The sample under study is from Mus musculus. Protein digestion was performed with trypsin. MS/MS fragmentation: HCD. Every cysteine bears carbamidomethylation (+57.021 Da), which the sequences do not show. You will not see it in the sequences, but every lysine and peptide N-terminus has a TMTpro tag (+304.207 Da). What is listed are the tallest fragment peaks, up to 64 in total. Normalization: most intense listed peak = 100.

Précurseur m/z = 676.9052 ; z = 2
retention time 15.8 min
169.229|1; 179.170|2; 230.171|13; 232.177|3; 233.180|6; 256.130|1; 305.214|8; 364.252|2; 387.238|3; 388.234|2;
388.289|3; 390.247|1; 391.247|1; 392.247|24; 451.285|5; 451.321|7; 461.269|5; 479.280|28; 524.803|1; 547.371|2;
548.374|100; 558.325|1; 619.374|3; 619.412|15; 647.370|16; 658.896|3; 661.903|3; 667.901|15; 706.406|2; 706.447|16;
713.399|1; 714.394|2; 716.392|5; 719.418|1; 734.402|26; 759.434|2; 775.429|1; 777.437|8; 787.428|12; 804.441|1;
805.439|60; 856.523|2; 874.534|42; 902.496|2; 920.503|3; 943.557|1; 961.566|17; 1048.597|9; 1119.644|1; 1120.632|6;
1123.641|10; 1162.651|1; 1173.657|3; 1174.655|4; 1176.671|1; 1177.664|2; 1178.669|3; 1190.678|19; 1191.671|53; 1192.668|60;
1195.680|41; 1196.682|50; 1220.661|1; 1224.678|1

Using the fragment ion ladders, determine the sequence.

A precursor at m/z 676.9052 with charge 2+ means a neutral mass of 1351.796 Da.

Take water plus a proton (19.018) as the start and read the y series from the C-terminus:
y1 451.321: +432.303 = K(+304.21)
y2 548.374: +97.053 = P
y3 619.412: +71.038 = A
y4 706.447: +87.035 = S
y6 874.534: +168.087 = a gap, perhaps A + P
y7 961.566: +87.032 = S
From the last y ion to the intact peptide (MH+): 391.24 = S with the terminal +304.21

The b series goes from the N-terminus, and its starting value is a proton (1.007):
b1 392.247: +391.240 = S with the terminal +304.21
b2 479.280: +87.033 = S
b4 647.370: +168.090 = a gap, perhaps A + P
b5 734.402: +87.032 = S
b6 805.439: +71.037 = A
b7 902.496: +97.057 = P
MH+ minus water minus the last b ion: 432.30 = K(+304.21)

From these steps alone: SS{168.090}SAPK.

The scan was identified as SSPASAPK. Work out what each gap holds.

- PA: calculated 168.090, observed 168.090
Calculated mass 1351.796 Da; observed 1351.796 Da.

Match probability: 99%
Marked peaks:
m/z 451.321: y1
m/z 548.374: y2
m/z 619.412: y3
m/z 706.447: y4
m/z 874.534: y6
m/z 961.566: y7
m/z 392.247: b1
m/z 479.280: b2
m/z 647.370: b4
m/z 734.402: b5
m/z 805.439: b6
m/z 902.496: b7
m/z 856.523: y6-H2O
m/z 943.557: y7-H2O
m/z 461.269: b2-H2O
m/z 558.325: b3-H2O
m/z 716.392: b5-H2O
m/z 787.428: b6-H2O
m/z 364.252: a1
m/z 451.285: a2
m/z 619.374: a4
m/z 706.406: a5
m/z 667.901: parent-H2O(2+)
m/z 256.130: int SPA
m/z 305.214: tag ion